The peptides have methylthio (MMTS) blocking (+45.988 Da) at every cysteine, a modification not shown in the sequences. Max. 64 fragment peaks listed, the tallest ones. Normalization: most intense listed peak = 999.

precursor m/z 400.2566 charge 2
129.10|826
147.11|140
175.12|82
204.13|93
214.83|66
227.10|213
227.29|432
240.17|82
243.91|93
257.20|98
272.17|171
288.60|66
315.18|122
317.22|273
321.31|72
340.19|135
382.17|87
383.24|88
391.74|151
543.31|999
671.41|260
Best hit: KKPEIGK
Match confidence: 99%
Modified residues: none | Monoisotopic mass: 798.4963 Da | Precursor mass error: +2.9 ppm | Backbone bonds with an ion: 5 of 6 | Residues whose order the peaks leave open: P3-E4
Fragment matches: 543.31 (y_5+), 129.10 (y_1-H2O+), 317.22 (y_3+), 671.41 (y_6+), 227.10 (internal-PE), 391.74 (precursor-NH3++), 147.11 (y_1+), 340.19 (internal-PEI), 257.20 (b_2+), 204.13 (y_2+), 240.17 (b_2-NH3+)

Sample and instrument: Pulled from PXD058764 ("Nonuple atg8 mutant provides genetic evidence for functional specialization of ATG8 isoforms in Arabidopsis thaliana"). Source species: Arabidopsis thaliana. The protease here was trypsin. Run on Orbitrap Exploris 480, fragmented with HCD.